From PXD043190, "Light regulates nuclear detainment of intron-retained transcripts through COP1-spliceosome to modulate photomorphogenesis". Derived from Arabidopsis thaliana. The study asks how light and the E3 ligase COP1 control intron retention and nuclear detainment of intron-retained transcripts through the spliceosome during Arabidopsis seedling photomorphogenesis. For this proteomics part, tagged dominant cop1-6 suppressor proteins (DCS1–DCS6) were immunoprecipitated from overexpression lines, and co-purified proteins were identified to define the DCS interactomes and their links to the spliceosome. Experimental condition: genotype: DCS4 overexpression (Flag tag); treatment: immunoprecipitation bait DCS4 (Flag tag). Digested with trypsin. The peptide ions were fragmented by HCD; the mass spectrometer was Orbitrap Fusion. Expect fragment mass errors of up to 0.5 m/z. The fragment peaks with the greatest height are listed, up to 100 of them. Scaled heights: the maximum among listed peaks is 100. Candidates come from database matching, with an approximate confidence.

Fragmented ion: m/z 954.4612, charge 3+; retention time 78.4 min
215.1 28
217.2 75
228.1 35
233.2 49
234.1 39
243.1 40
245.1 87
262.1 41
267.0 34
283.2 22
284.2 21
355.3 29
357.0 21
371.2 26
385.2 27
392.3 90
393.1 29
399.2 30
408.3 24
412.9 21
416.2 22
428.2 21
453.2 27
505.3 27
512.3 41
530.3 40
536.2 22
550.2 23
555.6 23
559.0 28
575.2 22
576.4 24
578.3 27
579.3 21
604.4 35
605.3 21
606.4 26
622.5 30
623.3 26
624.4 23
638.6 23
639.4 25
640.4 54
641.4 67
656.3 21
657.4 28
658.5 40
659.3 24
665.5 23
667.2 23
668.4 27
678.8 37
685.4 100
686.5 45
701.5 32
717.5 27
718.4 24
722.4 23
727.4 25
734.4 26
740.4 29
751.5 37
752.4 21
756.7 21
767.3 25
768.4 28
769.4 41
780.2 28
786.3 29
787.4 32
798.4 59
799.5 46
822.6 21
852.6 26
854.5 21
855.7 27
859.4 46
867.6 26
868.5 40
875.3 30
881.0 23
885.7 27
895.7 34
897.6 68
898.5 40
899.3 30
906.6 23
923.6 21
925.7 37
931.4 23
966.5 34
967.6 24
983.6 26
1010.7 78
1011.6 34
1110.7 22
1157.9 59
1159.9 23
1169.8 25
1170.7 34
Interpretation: ETGQNQQVQNFGEPFFLVIHEGETL
Match confidence: firm, 99%
Elemental formula: C128H189N33O42
Share of listed intensity explained: 25%
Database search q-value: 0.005
Measured neutral mass: 2860.362 Da
Order not shown by the fragments: E1-Q4, V8-E13, P14-F16, H20-E23, T24-L25
Matched peaks:
- y2+, 233.2
- b4+, 416.2
- b5-H2O+, 512.3
- b5+, 530.3
- b6-H2O+, 640.4
- b6+, 658.5
- y6+, 685.4
- y6+ 13C, 686.5
- y12++, 701.5
- b7-H2O+, 768.4
- b7+, 786.3
- y7+, 798.4
- y8+, 897.6
- y8+ 13C, 898.5
- y9+, 1010.7
- y9+ 13C, 1011.6
- b20++ or y10+, 1157.9